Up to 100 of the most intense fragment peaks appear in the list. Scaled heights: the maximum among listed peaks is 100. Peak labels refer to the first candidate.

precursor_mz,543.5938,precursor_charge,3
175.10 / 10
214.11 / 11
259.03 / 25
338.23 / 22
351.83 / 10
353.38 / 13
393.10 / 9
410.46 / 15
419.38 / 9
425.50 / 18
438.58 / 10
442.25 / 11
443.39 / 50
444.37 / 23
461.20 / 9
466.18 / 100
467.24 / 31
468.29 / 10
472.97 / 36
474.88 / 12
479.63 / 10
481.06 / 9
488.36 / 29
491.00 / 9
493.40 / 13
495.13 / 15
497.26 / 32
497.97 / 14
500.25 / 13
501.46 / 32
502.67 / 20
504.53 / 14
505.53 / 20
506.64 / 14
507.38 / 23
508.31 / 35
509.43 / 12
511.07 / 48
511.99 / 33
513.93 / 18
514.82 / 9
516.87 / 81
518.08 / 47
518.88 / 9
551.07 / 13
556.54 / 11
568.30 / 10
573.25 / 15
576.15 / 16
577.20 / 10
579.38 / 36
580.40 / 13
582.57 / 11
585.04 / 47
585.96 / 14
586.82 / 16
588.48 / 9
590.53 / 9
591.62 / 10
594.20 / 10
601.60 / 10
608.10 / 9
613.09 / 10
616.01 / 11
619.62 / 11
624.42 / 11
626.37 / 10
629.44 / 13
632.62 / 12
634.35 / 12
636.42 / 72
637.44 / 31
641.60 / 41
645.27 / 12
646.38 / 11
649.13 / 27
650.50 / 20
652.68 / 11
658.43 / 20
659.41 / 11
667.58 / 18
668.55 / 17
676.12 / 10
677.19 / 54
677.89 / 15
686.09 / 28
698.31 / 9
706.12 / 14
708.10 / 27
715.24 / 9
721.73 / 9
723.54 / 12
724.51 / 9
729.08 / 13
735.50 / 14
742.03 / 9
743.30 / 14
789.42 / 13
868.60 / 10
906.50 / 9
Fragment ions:
175.10 → y1 +R
338.23 → y2 +Y
466.18 → y3 +Q
579.38 → y4 +I
636.42 → y5 +G
723.54 → y6 +S
419.38 → y7^2 +N
650.50 → y11^2
686.09 → y12^2 +A
259.03 → b2 +(cam)-NS
443.39 → b4 +AI
906.50 → b8
497.26 → b9^2 +S
582.57 → b11^2 +GI
516.87 → b10-18^2
467.24 → y3 M+1
580.40 → y4 M+1
637.44 → y5 M+1
Best match: (cam)-NSAISFDNSGIQYR [fair]
Measured neutral mass: 1627.760 Da

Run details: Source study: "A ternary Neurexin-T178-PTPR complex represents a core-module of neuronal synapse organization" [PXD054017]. Species listed for the study: Mus musculus and Rattus norvegicus. Enzyme used for proteolysis: trypsin. Low-resolution MS/MS; allow 0.5 m/z on fragment masses.